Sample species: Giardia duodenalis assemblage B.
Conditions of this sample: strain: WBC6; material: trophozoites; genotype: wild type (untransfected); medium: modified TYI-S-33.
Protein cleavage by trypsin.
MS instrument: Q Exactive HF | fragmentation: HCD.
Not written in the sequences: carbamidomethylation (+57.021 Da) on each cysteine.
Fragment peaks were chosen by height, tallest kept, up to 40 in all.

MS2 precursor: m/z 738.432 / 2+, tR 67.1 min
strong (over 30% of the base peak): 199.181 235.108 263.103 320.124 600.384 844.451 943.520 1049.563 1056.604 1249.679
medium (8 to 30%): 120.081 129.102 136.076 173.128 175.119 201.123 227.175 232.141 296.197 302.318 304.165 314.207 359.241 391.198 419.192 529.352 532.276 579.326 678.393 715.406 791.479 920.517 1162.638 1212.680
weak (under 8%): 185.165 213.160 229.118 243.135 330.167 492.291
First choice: LLSLEEIVSFIGR, 0.90
Chemical formula: C68H114N16O20 | Explained intensity: 37% | Bond coverage: 10 of 12 | Observed mass: 1474.849 Da
Fragment assignments:
m/z 120.081: immonium F
m/z 175.119: y1+
m/z 199.181: a2+
m/z 227.175: b2+
m/z 232.141: y2+
m/z 296.197: b3-H2O+
m/z 314.207: b3+
m/z 330.167: int. SLE
m/z 492.291: y4+
m/z 579.326: y5+
m/z 678.393: y6+
m/z 791.479: y7+
m/z 920.517: y8+
m/z 1049.563: y9+
m/z 1162.638: y10+
m/z 1249.679: y11+
Likely co-fragmented peptide: DFGVLVEDAGIALR, charge 2, m/z 737.90; its peaks: b2+ 263.103, b3+ 320.124, y3+ 359.241, b4+ 419.192, b5+ 532.276, y6+ 600.384, y7+ 715.406, y8+ 844.451, y9+ 943.520, y10+ 1056.604